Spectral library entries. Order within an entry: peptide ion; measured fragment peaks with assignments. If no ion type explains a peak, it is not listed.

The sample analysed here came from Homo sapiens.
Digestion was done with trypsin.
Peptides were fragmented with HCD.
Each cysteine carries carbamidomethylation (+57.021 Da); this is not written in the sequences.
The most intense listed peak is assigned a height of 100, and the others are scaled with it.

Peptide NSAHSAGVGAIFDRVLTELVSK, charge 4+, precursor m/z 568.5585
147.113; 9 [y1]
216.134; 9 [y2-H2O]
228.134; 4 [int AGV]
234.144; 34 [y2]
333.213; 4 [y3]
382.669; 4 [b9-NH3²⁺]
446.295; 8 [y4]
522.824; 10 [y9²⁺]
607.257; 4 [b7-H2O]
608.247; 10 [b7-NH3]
625.268; 41 [b7]
653.872; 100 [y11²⁺]
676.388; 5 [y6]
706.331; 4 [b8-H2O]
710.414; 39 [y12²⁺]
710.915; 40 [y12²⁺ M+1]
724.340; 13 [b8]
745.929; 9 [y13²⁺]
746.433; 11 [y13²⁺ M+1]
764.336; 5 [b9-NH3]
774.443; 55 [y14²⁺]
781.359; 21 [b9]
Probability: 0.99